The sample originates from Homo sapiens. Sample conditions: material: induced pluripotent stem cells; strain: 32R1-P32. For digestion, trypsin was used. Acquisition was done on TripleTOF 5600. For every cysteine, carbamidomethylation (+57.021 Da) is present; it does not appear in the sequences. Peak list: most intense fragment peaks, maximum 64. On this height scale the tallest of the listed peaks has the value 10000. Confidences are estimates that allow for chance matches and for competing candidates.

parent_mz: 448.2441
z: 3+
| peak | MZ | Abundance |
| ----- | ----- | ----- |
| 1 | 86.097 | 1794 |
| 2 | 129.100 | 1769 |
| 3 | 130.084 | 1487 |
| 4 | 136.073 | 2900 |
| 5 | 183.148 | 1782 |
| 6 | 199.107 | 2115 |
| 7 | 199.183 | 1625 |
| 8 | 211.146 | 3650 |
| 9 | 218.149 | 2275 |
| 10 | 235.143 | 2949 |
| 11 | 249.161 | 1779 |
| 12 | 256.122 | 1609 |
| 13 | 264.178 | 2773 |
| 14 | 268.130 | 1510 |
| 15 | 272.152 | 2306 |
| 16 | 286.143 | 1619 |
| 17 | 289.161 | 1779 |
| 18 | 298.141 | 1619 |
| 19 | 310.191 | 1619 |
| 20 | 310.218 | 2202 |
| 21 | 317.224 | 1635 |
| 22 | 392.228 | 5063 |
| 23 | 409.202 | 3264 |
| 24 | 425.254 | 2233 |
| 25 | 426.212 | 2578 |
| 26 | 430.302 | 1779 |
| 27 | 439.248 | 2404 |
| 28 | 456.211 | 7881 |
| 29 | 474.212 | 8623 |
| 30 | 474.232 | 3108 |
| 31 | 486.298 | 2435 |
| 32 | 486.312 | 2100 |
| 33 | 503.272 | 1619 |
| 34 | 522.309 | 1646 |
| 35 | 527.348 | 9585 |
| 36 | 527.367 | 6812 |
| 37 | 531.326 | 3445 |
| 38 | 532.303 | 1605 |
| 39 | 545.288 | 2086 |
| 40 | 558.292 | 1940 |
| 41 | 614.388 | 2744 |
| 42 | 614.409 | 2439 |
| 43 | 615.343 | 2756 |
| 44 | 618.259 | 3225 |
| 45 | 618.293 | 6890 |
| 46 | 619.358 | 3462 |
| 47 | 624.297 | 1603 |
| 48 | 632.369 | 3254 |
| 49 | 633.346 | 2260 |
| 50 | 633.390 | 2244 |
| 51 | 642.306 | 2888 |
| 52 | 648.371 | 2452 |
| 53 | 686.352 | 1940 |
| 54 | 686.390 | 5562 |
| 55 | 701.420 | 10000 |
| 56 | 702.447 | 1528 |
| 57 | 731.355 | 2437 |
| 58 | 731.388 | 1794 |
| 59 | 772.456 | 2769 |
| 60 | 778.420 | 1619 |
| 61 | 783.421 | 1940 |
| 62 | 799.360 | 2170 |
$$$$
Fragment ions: 86.097 [imm. L/I], 129.100 [y1-H2O], 130.084 [y1-NH3], 199.107 [b2], 218.149 [y2], 264.178 [y5²⁺], 317.224 [y3], 430.302 [y4], 456.211 [b5-H2O], 474.212 [b5], 527.348 [y5], 614.388 [y6], 624.297 [b7-H2O], 642.306 [b7], 701.420 [y7], 772.456 [y8]
Peptide: TPTSSPASSPLVAK [99%]
Modified residues: none; Calculated mass: 1341.7140 Da; Error: -2.6 ppm; Cleavages seen: 9 of 13; Protein: Ribosomal RNA processing protein 1 homolog B (RRP1B, Q14684); Location: 728-741; Measured neutral mass: 1341.710 Da